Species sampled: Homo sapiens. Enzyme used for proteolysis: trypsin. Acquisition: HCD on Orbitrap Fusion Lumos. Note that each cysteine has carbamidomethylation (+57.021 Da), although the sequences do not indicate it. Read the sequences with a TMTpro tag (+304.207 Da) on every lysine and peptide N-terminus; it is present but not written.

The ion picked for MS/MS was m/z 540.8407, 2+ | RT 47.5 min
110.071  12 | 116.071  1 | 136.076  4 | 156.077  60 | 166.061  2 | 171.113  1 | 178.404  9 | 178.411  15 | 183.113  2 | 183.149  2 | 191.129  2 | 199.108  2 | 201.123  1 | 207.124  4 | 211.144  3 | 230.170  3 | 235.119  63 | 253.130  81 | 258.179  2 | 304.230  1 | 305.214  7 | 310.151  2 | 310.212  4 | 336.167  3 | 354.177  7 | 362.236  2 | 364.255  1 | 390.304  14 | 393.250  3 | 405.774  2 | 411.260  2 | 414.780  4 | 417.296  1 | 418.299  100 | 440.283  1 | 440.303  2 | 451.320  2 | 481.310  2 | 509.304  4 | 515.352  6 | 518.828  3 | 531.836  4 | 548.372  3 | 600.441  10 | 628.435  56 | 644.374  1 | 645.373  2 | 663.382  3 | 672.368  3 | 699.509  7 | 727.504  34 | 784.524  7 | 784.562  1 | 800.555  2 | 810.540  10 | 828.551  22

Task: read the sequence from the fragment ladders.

For the precursor at m/z 540.8407 in charge state 2+, the neutral mass is 1079.667 Da.

Start at 19.018 (water plus a proton) and follow the y series from the C-terminus:
y1 156.077: +137.059 = H
y2 253.130: +97.053 = P
y3 354.177: +101.047 = T
y? 663.382: +309.205 = a stretch that the mass alone does not identify
Step from the last y ion to MH+: 417.29 = L/I with the terminal +304.21

Series: b; read from: N-terminus; start: a proton (1.007):
b1 418.299: +417.292 = L/I with the terminal +304.21
b2 515.352: +97.053 = P
b3 628.435: +113.083 = L/I
b4 727.504: +99.069 = V
b5 828.551: +101.047 = T
What remains between the final b ion and the whole peptide (MH+, less water)? 234.11 = possibly A + Y, or F + S, or H + P

Matched to LPLVTPH, 1079.666 Da calc. The ladders do not distinguish L from I.

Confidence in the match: 99%
Labelled peaks:
156.077  y1
253.130  y2
354.177  y3
663.382  y6
418.299  b1
515.352  b2
628.435  b3
727.504  b4
828.551  b5
235.119  y2-H2O
336.167  y3-H2O
645.373  y6-H2O
810.540  b5-H2O
390.304  a1
600.441  a3
699.509  a4
800.555  a5
531.836  prec-H2O 2+
171.113  int TP-CO
183.113  int VT-H2O
183.149  int PL-CO
199.108  int TP
201.123  int VT
211.144  int PL
310.212  int PLV
411.260  int PLVT
110.071  immonium H
305.214  tag ion